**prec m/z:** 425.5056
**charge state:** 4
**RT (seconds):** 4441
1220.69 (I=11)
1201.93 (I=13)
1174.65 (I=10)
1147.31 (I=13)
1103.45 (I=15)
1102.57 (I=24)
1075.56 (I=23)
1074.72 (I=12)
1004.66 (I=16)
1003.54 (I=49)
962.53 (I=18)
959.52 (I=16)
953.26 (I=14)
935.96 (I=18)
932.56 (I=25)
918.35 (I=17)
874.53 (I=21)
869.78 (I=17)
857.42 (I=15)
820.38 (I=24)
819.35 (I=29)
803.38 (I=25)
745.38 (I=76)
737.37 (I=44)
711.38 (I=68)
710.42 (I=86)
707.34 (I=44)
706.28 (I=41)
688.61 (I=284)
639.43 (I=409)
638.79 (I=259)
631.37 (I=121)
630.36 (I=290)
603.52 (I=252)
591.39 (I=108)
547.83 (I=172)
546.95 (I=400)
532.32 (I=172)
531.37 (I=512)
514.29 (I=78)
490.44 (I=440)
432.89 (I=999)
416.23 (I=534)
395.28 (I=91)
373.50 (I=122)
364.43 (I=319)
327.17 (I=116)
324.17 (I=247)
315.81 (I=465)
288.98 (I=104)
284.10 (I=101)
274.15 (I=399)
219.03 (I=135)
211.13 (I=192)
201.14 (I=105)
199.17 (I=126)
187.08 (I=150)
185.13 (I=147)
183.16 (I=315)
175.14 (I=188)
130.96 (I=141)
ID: PLLVALLDHPRAEVR 99%
Modifications: none | Formula: C77H131N23O20 | Share of listed intensity explained: 61% | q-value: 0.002 | Protein: Splicing regulator ARVCF (Arvcf, P98203) | Protein positions: 405-419 | Measured neutral mass: 1697.993 Da | Order taken from the database: P1-L2, R11-E13
Identified fragments: y_1 175.14, a_2 183.16, b_2 211.13, y_2 274.15, y_7+++ 288.98, y_5++ 315.81, b_3 324.17, y_8+++ 327.17, y_6++ 364.43, a_4 395.28, y_7++ 432.89, y_8++ 490.44, y_9++ 546.95, y_10++ 603.52, y_5 630.36, y_5 13C 631.37, y_11++ 638.79, y_12++ 688.61, y_6-NH3 710.42, y_13++ 745.38, y_9-NH3 1075.56

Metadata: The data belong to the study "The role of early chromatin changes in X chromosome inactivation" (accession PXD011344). The sample comes from Mus musculus. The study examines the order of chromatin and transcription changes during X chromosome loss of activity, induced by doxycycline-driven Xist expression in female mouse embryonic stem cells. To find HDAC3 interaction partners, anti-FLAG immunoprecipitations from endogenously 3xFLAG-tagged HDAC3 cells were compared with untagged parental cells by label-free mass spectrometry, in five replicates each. Recorded for this sample: strain: TX1072 female embryonic stem cell line or derived clone; material: embryonic stem cell nuclear extract; extract: anti-FLAG immunoprecipitation, on-bead digest. The protease used was trypsin. Fragmentation was carried out by HCD, with Orbitrap Fusion as the instrument. Fragment tolerance: 0.5 m/z.